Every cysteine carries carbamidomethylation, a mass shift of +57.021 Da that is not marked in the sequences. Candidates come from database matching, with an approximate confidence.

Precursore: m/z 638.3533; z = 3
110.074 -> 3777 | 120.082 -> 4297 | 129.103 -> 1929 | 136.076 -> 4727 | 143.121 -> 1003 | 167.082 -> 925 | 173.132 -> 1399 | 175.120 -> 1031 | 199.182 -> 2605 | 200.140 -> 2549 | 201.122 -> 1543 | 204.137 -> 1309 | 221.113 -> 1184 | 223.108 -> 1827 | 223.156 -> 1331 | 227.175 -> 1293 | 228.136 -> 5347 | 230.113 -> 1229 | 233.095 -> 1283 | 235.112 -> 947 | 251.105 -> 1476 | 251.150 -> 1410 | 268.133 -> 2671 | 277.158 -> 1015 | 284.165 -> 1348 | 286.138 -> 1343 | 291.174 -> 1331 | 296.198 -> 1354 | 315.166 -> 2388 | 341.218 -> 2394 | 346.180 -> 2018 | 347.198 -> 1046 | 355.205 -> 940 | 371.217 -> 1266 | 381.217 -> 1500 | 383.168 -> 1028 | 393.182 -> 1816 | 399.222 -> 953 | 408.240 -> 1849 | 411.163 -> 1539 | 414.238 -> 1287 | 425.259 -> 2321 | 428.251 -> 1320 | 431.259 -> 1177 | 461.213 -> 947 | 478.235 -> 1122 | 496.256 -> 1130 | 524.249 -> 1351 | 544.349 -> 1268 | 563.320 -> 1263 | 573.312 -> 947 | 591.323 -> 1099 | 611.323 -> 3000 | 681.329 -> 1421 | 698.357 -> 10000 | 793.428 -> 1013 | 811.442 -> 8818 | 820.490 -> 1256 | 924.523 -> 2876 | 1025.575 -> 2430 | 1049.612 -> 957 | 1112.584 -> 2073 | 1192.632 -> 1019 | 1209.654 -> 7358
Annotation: [(698.357, "y6"), (811.442, "y7"), (1209.654, "y11"), (228.136, "int. LN"), (136.076, "immonium Y"), (110.074, "immonium H"), (611.323, "y5"), (924.523, "y8"), (199.182, "int. LI-CO"), (200.140, "int. LN-CO"), (1025.575, "y9"), (341.218, "int. LNL"), (315.166, "int. SLN"), (425.259, "y3"), (1112.584, "y10"), (346.180, "b3-H2O"), (408.240, "y3-NH3"), (223.108, "a2"), (201.122, "int. SL"), (411.163, "int. SGEH"), (251.105, "b2"), (681.329, "y6-NH3"), (251.150, "int. HL"), (286.138, "int. PST"), (223.156, "int. HL-CO"), (428.251, "int. SLNL"), (227.175, "int. LI"), (233.095, "b2-H2O"), (563.320, "a5"), (478.235, "b4"), (591.323, "b5"), (175.120, "y1"), (1192.632, "y11-NH3"), (793.428, "y7-H2O"), (399.222, "int. IPST"), (573.312, "b5-H2O")]
Matches:
  YSLNLIPSTLISGEHLR (0.99)
Molecular formula: C86H141N23O26
Monoisotopic mass: 1912.0418 Da
Explained intensity: 70%
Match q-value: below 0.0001
Measured neutral mass: 1912.038 Da

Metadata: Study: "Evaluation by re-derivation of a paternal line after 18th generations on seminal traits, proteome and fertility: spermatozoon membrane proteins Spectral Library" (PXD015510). Biological source: Oryctolagus cuniculus cuniculus. The protein sample was treated with trypsin for digestion. MS instrument: TripleTOF 5600.